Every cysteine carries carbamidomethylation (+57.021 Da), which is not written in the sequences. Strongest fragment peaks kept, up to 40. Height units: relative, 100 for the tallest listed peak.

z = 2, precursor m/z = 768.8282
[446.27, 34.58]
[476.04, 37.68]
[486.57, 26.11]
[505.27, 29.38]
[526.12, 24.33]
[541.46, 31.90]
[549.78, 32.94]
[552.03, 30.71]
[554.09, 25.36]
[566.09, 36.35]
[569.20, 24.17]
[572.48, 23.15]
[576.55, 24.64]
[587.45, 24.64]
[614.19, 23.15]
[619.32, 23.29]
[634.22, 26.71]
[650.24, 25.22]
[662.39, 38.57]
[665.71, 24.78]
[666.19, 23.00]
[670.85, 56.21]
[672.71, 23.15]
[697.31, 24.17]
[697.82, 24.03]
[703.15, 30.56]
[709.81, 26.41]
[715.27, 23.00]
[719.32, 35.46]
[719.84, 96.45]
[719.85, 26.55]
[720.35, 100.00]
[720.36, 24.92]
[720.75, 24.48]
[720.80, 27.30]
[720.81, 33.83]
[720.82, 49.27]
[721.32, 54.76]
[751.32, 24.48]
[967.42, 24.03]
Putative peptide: S[Phospho]RSSS[Phospho]PVTELASR
Confidence: 0.15
Could also be: S[Phospho]RSSSPVT[Phospho]ELASR (0.05); S[Phospho]RSS[Phospho]SPVTELASR (0.05); SRSS[Phospho]S[Phospho]PVTELASR (0.05)
The doubt is over which residue is modified.
Fragment annotation, taking the likeliest candidate: 446.27 (y4), 719.84 (p-H3PO4++)

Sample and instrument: In terms of species, the sample is from Homo sapiens. Protease for the digest: trypsin.